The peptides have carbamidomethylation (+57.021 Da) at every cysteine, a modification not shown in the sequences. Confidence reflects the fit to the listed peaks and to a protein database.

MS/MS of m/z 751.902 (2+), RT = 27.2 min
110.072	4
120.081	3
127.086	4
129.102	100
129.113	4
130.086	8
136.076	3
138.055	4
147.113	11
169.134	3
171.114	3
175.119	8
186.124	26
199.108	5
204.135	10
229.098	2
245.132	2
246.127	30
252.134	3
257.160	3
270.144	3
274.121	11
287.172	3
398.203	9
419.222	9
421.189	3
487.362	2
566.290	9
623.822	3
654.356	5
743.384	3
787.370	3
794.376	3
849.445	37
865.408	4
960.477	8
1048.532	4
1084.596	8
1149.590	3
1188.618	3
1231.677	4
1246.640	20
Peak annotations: 120.081: Imm-F | 129.102: y1-18 | 130.086: y1-17 | 147.113: y1 | 186.124: y2-18 | 204.135: y2 | 252.134: int. PTA-18 | 257.160: b3 | 270.144: int. PTA | 398.203: int. PTAQ | 419.222: y4 | 566.290: y5 | 623.822: y12^2+ | 654.356: b7 | 743.384: p-17^2+ | 849.445: y8 | 960.477: y9-17 | 1048.532: y10 | 1149.590: y11 | 1246.640: y12
Likeliest peptide: AGKPTAQPSVFSQGK [0.99]
Elemental formula: C66H107N19O21
Monoisotopic mass: 1501.7889 Da
Matched intensity: 70%
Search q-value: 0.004
Protein's organism: Dreissena polymorpha
Measured neutral mass: 1501.789 Da
Cleavage: one end was not made by the enzyme
Order taken from the database: A1-K3, A6-Q7, P8-V10, S12-Q13

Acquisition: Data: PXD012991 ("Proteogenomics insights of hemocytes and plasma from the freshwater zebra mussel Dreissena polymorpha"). The specimen is from Dreissena polymorpha. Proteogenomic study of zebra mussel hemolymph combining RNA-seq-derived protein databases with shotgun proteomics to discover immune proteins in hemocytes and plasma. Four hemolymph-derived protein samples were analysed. For digestion, trypsin was used. These spectra were measured on Q Exactive.